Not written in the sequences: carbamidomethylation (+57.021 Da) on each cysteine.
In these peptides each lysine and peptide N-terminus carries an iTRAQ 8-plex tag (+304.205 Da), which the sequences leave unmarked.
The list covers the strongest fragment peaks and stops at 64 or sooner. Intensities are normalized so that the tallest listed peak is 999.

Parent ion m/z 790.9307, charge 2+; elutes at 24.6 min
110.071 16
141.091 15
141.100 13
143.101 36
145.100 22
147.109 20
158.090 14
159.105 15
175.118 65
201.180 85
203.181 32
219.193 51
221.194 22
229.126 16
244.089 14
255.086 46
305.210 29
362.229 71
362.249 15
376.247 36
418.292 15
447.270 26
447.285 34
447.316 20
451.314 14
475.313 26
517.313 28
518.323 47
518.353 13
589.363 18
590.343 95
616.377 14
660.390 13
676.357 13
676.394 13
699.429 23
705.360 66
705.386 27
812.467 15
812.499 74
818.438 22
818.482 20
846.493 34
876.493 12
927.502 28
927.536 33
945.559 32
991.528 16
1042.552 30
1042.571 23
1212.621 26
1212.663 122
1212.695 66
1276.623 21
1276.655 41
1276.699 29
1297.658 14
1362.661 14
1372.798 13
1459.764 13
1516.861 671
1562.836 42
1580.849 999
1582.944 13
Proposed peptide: GIDDIM(ox)VSLAAR - 0.90
Chemical formula: C60[13C]7H117N18[15N]O22S
Theoretical neutral mass: 1579.8546 Da
Bonds covered: 8 of 11
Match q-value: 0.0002
Order taken from the database: S8-A11
Marked peaks: 175.118: y1, 517.313: y5, 616.377: y6, 876.493: y8, 991.528: y9, 362.229: b1, 475.313: b2, 590.343: b3, 705.360: b4, 818.438: b5, 158.090: y1-NH3, 229.126: y2-NH3, 812.499: y8-CH4SO, 1042.552: y10-CH4SO, 447.316: a2, 1580.849: p, 305.210: tag ion

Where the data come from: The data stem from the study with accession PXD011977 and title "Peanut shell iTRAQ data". The material is from Arachis hypogaea. Sample details: run type: fraction series; material: shell; extract: high-pH reversed-phase peptide fraction; itraq channels: mixed treatment conditions. enzyme=trypsin. Acquisition was done on TripleTOF 5600.